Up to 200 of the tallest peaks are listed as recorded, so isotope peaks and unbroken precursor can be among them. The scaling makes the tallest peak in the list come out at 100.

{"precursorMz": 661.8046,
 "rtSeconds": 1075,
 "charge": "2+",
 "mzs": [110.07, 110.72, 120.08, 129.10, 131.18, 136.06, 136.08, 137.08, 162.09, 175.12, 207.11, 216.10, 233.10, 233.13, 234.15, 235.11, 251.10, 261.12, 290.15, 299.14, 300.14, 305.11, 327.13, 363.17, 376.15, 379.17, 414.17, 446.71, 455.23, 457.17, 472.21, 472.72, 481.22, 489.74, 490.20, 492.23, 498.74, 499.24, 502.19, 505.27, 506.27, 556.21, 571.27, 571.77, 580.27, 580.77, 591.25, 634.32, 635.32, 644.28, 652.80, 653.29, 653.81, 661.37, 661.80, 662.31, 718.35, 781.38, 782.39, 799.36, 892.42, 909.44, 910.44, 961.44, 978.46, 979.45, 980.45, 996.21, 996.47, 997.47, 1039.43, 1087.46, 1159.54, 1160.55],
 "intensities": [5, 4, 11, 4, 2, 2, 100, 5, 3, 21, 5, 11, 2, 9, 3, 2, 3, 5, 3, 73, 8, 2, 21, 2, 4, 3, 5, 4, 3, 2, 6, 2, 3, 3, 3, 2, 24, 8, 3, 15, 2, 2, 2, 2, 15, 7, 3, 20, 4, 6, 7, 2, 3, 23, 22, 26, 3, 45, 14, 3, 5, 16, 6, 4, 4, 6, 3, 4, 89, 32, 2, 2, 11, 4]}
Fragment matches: immonium F 120.08; immonium Y 136.08; immonium Y 13C 137.08; y1 175.12; int. SQ 216.10; int. YS 251.10; y2 290.15; a2 299.14; a2 13C 300.14; b2 327.13; int. SQF 363.17; b3 414.17; y7-NH3++ 446.71; y7++ 455.23; y8-H2O++ 489.74; y8++ 498.74; y8++ 13C 499.24; y4 505.27; y9-H2O++ 571.27; y9-H2O++ 13C 571.77; y9++ 580.27; y9++ 13C 580.77; y5 634.32; y5 13C 635.32; p-H2O++ 652.80; p-H2O++ 13C 653.29; p++ 661.80; p++ 13C 662.31; y6 781.38; y6 13C 782.39; y7-NH3 892.42; y7 909.44; y7 13C 910.44; y8-H2O 978.46; y8-NH3 979.45; y8 996.47; y8 13C 997.47; y9 1159.54; y9 13C 1160.55
Match: YYSQFESKDR (almost certain, 99%)
Modified residues: none
Elemental formula: C59H83N15O20
Mass error: +0.6 ppm
Backbone bonds with an ion: 8 of 9
Precursor neutral mass: 1321.595 Da
Residues whose order the peaks leave open: S7-K8

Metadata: Protease for the digest: trypsin. Data were collected with HCD fragmentation on Orbitrap Exploris 480.